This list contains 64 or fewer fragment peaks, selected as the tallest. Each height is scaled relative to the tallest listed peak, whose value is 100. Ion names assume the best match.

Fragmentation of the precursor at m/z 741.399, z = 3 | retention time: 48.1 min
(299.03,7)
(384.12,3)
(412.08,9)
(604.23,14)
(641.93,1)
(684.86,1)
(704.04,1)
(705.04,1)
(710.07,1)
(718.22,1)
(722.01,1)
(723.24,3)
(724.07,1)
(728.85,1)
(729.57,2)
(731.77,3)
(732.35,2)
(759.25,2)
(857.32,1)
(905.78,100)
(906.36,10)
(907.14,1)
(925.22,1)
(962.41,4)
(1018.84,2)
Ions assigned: 905.78: y16++ | 604.23: y16+++ | 962.41: y17++ +I | 299.03: b3 +ANL | 412.08: b4 +I | 384.12: a4
Leading candidate: ANLIPPVPDDKFQDLVDAVR (90%)
Molecular formula: C100H160N26O31
Calculated mass: 2221.1743 Da
Intensity explained: 78%
Backbone bonds with an ion: 2 of 19
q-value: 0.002
Termini: one end was not made by the enzyme
Order not fixed by the main ion series: A1-L3, P5-R20

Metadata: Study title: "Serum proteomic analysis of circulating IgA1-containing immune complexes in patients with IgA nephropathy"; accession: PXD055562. The sample was sourced from Homo sapiens. The digestion used trypsin. The instrument in this experiment was LTQ Orbitrap Velos. The fragment scans are low resolution (about ±0.5 m/z).